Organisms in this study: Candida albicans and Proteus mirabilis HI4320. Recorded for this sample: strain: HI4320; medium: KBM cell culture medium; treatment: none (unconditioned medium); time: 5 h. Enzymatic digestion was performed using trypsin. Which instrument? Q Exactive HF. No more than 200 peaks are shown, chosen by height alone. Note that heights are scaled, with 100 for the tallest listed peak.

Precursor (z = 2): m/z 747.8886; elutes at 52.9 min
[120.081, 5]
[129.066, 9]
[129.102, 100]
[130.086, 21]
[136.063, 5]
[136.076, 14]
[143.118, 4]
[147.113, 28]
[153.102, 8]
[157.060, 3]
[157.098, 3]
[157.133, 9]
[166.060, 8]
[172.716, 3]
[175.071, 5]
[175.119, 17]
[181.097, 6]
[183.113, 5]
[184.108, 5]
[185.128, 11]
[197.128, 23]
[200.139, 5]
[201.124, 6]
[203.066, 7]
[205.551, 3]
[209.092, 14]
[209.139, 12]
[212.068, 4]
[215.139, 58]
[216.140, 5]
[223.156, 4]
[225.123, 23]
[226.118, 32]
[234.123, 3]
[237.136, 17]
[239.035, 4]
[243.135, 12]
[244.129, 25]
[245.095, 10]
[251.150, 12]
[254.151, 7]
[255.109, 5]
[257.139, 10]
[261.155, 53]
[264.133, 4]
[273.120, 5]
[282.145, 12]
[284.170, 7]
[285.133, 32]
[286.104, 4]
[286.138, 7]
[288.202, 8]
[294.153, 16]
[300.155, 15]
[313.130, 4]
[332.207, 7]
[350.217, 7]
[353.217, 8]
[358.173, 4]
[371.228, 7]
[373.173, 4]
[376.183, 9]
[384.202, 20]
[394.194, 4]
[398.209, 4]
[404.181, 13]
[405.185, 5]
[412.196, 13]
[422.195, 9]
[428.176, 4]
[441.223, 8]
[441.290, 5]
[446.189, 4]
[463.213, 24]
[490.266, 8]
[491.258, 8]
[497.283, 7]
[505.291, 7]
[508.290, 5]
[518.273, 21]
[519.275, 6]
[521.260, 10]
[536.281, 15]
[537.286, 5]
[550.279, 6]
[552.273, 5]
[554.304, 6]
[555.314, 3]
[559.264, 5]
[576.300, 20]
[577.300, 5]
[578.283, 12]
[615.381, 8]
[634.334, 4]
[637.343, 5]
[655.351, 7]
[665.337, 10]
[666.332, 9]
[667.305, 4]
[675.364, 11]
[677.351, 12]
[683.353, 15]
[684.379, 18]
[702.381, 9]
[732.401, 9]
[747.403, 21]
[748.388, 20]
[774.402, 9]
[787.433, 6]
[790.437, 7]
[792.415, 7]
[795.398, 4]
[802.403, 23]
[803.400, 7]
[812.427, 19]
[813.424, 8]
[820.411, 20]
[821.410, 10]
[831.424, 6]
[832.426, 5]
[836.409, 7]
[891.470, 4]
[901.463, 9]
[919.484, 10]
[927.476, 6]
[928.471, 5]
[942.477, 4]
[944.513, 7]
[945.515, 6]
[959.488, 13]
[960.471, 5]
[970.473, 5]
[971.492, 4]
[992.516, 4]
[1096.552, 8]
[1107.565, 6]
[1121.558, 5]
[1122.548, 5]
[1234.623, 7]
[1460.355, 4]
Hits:
1) EIGVHFHVLSDNK (99%)
Mods: none; Formula: C67H103N19O20; Calculated monoisotopic mass: 1493.7627 Da; Error: -0.0 ppm; Intensity explained: 50%; Source protein: Phosphatase (yidA, B4EYB2); Residues: 102-114
Peaks accounted for:
* 147.113 = y1
* 261.155 = y2
* 376.183 = y3
* 463.213 = y4
* 576.300 = y5
* 675.364 = y6
* 812.427 = y7
* 959.488 = y8
* 1096.552 = y9
* 243.135 = b2
* 300.155 = b3
* 536.281 = b5
* 683.353 = b6
* 820.411 = b7
* 919.484 = b8
* 1234.623 = b11
* 129.102 = y1-H2O
* 130.086 = y1-NH3
* 244.129 = y2-NH3
* 358.173 = y3-H2O
* 446.189 = y4-NH3
* 559.264 = y5-NH3
* 795.398 = y7-NH3
* 398.209 = y7-NH3++
* 942.477 = y8-NH3
* 225.123 = b2-H2O
* 282.145 = b3-H2O
* 518.273 = b5-H2O
* 665.337 = b6-H2O
* 802.403 = b7-H2O
* 901.463 = b8-H2O
* 666.332 = b12-NH3++
* 215.139 = a2
* 508.290 = a5
* 792.415 = a7
* 350.217 = int HVL
* 384.202 = int VHF
* 422.195 = int HFH
* 441.223 = int GVHF
* 497.283 = int FHVL
* 521.260 = int VHFH
* 120.081 = Imm-F
* 216.140 = a2 isotope
* 519.275 = b5-H2O isotope
* 537.286 = b5 isotope
* 577.300 = y5 isotope
* 803.400 = b7-H2O isotope
* 813.424 = y7 isotope
* 821.410 = b7 isotope